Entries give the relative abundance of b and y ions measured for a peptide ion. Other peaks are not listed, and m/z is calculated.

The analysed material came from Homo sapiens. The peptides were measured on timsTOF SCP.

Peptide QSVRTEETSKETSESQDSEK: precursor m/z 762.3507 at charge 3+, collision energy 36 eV
BEGIN PEAKS
| 478.214 | 43 | [y4]
| 573.791 | 88 | [b10^2]
| 634.286 | 100 | [y11^2]
| 638.312 | 51 | [b11^2]
| 693.305 | 58 | [y6]
| 909.380 | 96 | [y8]
| 931.448 | 28 | [b8]
| 1005.448 | 57 | [b18^2]
| 1035.477 | 65 | [y18^2]
| 1069.970 | 53 | [b19^2]
END PEAKS

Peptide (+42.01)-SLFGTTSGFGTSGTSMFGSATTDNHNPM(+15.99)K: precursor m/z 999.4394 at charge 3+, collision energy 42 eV
BEGIN PEAKS
| 390.202 | 45 | [b3]
| 391.201 | 53 | [y3]
| 447.224 | 77 | [b4]
| 505.244 | 52 | [y4]
| 537.238 | 78 | [y9^2]
| 548.271 | 93 | [b5]
| 649.319 | 82 | [b6]
| 718.317 | 52 | [y13^2]
| 793.373 | 55 | [b8]
| 940.441 | 70 | [b9]
| 949.904 | 65 | [y18^2]
| 972.420 | 42 | [y8]
| 1000.428 | 37 | [y19^2]
| 1028.939 | 73 | [y20^2]
| 1098.510 | 42 | [b11]
| 1102.473 | 58 | [y21^2]
| 1130.984 | 80 | [y22^2]
| 1144.505 | 32 | [y10]
| 1174.500 | 100 | [y23^2]
| 1225.023 | 55 | [y24^2]
| 1275.547 | 64 | [y25^2]
| 1304.058 | 91 | [y26^2]
END PEAKS

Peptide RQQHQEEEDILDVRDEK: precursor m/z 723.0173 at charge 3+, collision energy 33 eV
BEGIN PEAKS
| 276.155 | 53 | [y2]
| 339.675 | 55 | [b5^2]
| 404.196 | 50 | [b6^2]
| 468.718 | 63 | [b7^2]
| 494.277 | 48 | [y8^2]
| 533.239 | 57 | [b8^2]
| 547.283 | 46 | [y4]
| 550.284 | 45 | [b4]
| 551.791 | 87 | [y9^2]
| 590.753 | 75 | [b9^2]
| 616.312 | 62 | [y10^2]
| 646.352 | 82 | [y5]
| 647.295 | 100 | [b10^2]
| 678.343 | 25 | [b5]
| 703.837 | 62 | [b11^2]
| 761.350 | 66 | [b12^2]
| 761.379 | 19 | [y6]
| 809.384 | 59 | [y13^2]
| 874.463 | 66 | [y7]
| 936.428 | 27 | [b7]
| 946.448 | 84 | [b15^2]
| 987.547 | 31 | [y8]
| 1180.498 | 9 | [b9]
END PEAKS

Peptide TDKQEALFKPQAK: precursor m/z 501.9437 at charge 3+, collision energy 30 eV
BEGIN PEAKS
| 346.208 | 51 | [y3]
| 416.258 | 78 | [y7^2]
| 443.261 | 81 | [y4]
| 473.235 | 53 | [b4]
| 571.356 | 96 | [y5]
| 673.315 | 100 | [b6]
| 718.425 | 57 | [y6]
| 786.399 | 17 | [b7]
| 831.509 | 22 | [y7]
END PEAKS

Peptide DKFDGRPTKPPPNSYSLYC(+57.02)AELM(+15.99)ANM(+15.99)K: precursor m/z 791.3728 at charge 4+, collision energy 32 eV
BEGIN PEAKS
| 294.148 | 66 | [y2]
| 370.177 | 86 | [y6^2]
| 408.191 | 44 | [y3]
| 434.699 | 100 | [y7^2]
| 479.228 | 63 | [y4]
| 506.225 | 42 | [b4]
| 550.233 | 83 | [y9^2]
| 626.264 | 50 | [y5]
| 631.764 | 73 | [y10^2]
| 739.348 | 90 | [y6]
| 868.390 | 51 | [y7]
| 939.427 | 33 | [y8]
| 950.981 | 71 | [b17^2]
| 1032.513 | 57 | [b18^2]
| 1099.458 | 16 | [y9]
| 1112.528 | 63 | [b19^2]
| 1148.047 | 63 | [b20^2]
| 1212.568 | 69 | [b21^2]
END PEAKS

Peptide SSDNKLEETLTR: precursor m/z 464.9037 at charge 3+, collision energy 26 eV
BEGIN PEAKS
| 276.167 | 45 | [y2]
| 290.098 | 86 | [b3]
| 389.251 | 38 | [y3]
| 404.141 | 33 | [b4]
| 490.298 | 49 | [y4]
| 495.285 | 72 | [y8^2]
| 532.236 | 56 | [b5]
| 552.306 | 44 | [y9^2]
| 609.796 | 56 | [b11^2]
| 609.820 | 47 | [y10^2]
| 619.341 | 100 | [y5]
| 645.320 | 33 | [b6]
| 653.336 | 64 | [y11^2]
| 748.384 | 57 | [y6]
| 861.468 | 29 | [y7]
END PEAKS

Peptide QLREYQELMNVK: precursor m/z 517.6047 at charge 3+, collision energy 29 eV
BEGIN PEAKS
| 246.181 | 91 | [y2]
| 302.678 | 100 | [y5^2]
| 360.224 | 70 | [y3]
| 474.233 | 50 | [b7^2]
| 491.265 | 60 | [y4]
| 527.294 | 75 | [b4]
| 596.295 | 93 | [b9^2]
| 604.349 | 70 | [y5]
| 655.332 | 94 | [y10^2]
| 690.357 | 76 | [b5]
| 702.851 | 65 | [b11^2]
| 711.874 | 93 | [y11^2]
| 733.391 | 88 | [y6]
| 818.416 | 33 | [b6]
| 861.450 | 32 | [y7]
| 947.458 | 33 | [b7]
END PEAKS

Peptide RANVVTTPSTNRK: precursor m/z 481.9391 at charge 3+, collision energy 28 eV
BEGIN PEAKS
| 342.188 | 48 | [b3]
| 441.257 | 99 | [b4]
| 518.305 | 70 | [y4]
| 540.325 | 45 | [b5]
| 605.337 | 100 | [y5]
| 641.373 | 73 | [b6]
| 702.389 | 56 | [y6]
| 742.421 | 8 | [b7]
| 803.437 | 43 | [y7]
| 904.485 | 32 | [y8]
END PEAKS